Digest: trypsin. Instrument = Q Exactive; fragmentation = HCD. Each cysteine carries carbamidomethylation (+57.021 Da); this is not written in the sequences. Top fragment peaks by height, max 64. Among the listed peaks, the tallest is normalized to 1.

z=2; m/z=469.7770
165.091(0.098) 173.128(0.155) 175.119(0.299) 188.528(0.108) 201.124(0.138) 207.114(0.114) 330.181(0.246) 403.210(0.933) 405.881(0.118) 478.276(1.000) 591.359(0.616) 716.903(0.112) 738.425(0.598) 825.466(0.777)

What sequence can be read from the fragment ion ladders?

Neutral mass 937.539 Da (precursor m/z 469.7770, 2+).

With water plus a proton (19.018) as the starting point, the y ladder from the C-terminus reads:
y1 175.119: +156.101 = R
y? 478.276: +303.157 = a mass that would fit F + R
y? 591.359: +113.083 = L/I
y? 738.425: +147.066 = F
y? 825.466: +87.041 = S
MH+ - last y ion: 113.08 = L/I

So far the sequence reads LSFL[gap 303.157]R, with masses in place of the unread parts. Read L as L or I.

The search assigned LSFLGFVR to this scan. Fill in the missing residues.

GFV accounts for the 303.157 gap (calc. 303.158).
The peptide's calculated mass is 937.539 Da.

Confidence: 99%
Interpreted peaks: 173.128 is a2, 175.119 is y1, 201.124 is b2, 330.181 is b3-H2O, 478.276 is y4, 591.359 is y5, 738.425 is y6, 825.466 is y7